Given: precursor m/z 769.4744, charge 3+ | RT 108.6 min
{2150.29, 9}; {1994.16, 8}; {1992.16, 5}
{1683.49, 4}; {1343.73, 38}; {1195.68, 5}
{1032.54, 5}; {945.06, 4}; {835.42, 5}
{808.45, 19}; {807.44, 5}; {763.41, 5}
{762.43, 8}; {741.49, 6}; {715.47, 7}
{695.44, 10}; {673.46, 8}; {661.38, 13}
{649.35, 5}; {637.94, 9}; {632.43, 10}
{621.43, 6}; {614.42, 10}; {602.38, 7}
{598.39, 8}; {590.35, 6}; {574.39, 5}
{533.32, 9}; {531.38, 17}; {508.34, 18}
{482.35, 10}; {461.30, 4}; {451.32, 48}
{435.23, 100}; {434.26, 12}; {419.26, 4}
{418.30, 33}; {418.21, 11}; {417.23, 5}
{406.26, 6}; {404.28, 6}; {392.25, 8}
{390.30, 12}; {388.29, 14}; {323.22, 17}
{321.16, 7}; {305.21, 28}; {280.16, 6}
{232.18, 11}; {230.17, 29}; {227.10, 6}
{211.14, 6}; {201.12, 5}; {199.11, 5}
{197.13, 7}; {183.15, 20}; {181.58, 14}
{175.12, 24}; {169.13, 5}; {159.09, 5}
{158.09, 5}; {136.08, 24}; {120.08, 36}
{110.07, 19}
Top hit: (+304.21)-LLK(+304.21)PTLALNLADPYR [very high]
Theoretical neutral mass: 2305.4019 Da
Mass error: -0.2 ppm
Cleavages seen: 7 of 14
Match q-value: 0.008
Protein's organism: Mus musculus
Precursor neutral mass: 2305.401 Da
Stretches of unproven order: P4-L6, L8-D12, P13-Y14
Annotated peaks: y1 at 175.12; y3 at 435.23; y9 at 1032.54; y12 at 1343.73; y14^2 at 945.06; b1 at 418.30; b2 at 531.38; b3^2 at 482.35; b6^2 at 637.94; b7^2 at 673.46; y1-NH3 at 158.09; y2-NH3 at 321.16; y3-H2O at 417.23; y3-NH3 at 418.21; a1 at 390.30; imm Y at 136.08; cleaved tag at 305.21
Probable co-eluting peptide: (+304.21)-VEGAFPVTM(+15.99)LPGDGVGPELMHAVK(+304.21) (4+), giving y1 at 451.32; b2 at 533.32; b3 at 590.35; y3 at 621.43; b4 at 661.38; b5 at 808.45

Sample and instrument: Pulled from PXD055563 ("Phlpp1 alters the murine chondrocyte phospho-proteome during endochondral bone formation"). organism=Mus musculus. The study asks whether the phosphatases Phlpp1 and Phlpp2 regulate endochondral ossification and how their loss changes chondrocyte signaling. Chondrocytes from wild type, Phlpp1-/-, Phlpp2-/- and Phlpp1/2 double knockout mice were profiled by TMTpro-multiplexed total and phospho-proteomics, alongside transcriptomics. Sample conditions: material: chondrocytes; extract: total protein (unenriched); fraction: 06. Digestion enzyme: trypsin. The instrument was Orbitrap Fusion Lumos.